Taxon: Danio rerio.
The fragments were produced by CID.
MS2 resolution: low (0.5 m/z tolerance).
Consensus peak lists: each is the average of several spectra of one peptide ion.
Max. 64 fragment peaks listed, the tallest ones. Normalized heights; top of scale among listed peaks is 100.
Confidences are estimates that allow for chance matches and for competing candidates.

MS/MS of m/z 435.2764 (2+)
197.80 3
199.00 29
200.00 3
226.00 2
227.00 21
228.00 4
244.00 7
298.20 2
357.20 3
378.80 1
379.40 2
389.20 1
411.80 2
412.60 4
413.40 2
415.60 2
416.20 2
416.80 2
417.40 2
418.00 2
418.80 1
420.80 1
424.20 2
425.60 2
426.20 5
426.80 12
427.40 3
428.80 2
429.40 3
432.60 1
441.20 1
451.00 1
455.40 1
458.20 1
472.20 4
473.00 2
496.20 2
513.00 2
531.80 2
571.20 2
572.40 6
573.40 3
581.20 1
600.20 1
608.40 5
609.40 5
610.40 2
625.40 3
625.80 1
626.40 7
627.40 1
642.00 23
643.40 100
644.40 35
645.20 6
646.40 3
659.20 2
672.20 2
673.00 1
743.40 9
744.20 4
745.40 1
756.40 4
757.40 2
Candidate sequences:
1. LLANTLPK 99%
PTMs: none
Molecular formula: C40H72N10O11
What each peak is: 643.40 [y6+], 644.40 [y6+ iso1], 199.00 [a2+], 227.00 [b2+], 572.40 [y5+], 609.40 [b6-NH3+], 608.40 [b6-H2O+], 756.40 [y7+], 625.40 [y6-H2O+], 573.40 [y5+ iso1], 357.20 [y3+], 610.40 [b6-NH3+ iso1], 757.40 [y7+ iso1]